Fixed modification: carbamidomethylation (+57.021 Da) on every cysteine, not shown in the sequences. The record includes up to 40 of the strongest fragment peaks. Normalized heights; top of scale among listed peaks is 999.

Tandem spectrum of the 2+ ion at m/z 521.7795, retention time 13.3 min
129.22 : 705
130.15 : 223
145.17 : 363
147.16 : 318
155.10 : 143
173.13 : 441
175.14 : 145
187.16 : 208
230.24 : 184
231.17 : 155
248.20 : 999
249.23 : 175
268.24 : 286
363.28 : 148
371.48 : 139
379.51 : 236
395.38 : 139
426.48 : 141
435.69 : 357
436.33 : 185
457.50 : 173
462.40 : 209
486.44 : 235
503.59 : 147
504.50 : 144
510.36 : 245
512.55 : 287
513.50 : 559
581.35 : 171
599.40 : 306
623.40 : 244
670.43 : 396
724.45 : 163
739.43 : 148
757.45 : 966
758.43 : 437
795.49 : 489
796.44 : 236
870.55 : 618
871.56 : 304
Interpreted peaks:
129.22,y(1)-H2O
145.17,a(2)
147.16,y(1)
155.10,b(2)-H2O
173.13,b(2)
230.24,y(2)-H2O
248.20,y(2)
268.24,b(3)-H2O
363.28,y(3)
379.51,y(7)(2+)
435.69,y(8)(2+)
462.40,y(4)
486.44,y(9)(2+)
581.35,b(6)
599.40,y(5)
670.43,y(6)
739.43,y(7)-H2O
757.45,y(7)
758.43,y(7) iso1
795.49,b(8)
796.44,b(8) iso1
870.55,y(8)
871.56,y(8) iso1
Best hit: ATLSAHVDTK (prob. 0.99)
Theoretical neutral mass: 1041.5455 Da
Error: -1.0 ppm
Cleavages seen: 9 of 9
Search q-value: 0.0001

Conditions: Origin (species): Exaiptasia diaphana. Recorded for this sample: material: host tissue fraction (symbionts removed). The digest was prepared with trypsin. Measured on Orbitrap Fusion Lumos (HCD). Low-resolution MS/MS; allow 0.5 m/z on fragment masses.